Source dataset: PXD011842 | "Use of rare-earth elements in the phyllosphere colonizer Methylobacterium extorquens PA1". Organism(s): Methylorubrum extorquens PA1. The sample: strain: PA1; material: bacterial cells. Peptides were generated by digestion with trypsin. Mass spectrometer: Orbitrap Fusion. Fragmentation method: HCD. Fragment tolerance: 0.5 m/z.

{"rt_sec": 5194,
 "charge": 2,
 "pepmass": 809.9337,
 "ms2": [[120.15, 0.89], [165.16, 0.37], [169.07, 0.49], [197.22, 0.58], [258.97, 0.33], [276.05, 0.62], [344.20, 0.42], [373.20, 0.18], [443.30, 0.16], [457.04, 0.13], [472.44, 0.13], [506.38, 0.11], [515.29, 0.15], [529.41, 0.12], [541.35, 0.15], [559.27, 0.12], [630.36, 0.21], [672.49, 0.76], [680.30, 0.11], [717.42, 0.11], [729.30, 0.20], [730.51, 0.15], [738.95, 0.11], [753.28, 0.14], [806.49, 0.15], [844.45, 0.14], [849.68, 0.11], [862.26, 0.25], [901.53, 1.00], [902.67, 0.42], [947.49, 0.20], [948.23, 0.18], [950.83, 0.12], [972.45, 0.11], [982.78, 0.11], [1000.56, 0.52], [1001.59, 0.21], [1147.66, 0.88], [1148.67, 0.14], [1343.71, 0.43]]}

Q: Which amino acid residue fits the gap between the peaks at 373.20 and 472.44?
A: Observed difference: 99.24. Matching residue: valine (V). Residue mass: 99.07.

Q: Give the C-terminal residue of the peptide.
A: Arginine (R)

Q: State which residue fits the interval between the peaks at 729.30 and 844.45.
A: The gap comes to 115.15. The residue that fits is aspartate (D), residue mass 115.03.

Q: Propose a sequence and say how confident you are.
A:
  FQPVFVGDVAEAIAR: near certain

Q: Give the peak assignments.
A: 276.05: b2; 373.20: b3; 472.44: b4; 541.35: y5-H2O; 559.27: y5; 630.36: y6; 672.49: y13^2; 729.30: y7; 844.45: y8; 901.53: y9; 902.67: y9 13C; 972.45: b9-NH3; 1000.56: y10; 1001.59: y10 13C; 1147.66: y11; 1148.67: y11 13C; 1343.71: y13

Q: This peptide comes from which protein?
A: Complex I NDUFA9 subunit family protein (KEC54_07900, A0AAX3WLL1), residues 197 to 211; it is shared, with other genes numbering 1.

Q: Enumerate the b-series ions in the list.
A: b2, b3 and b4.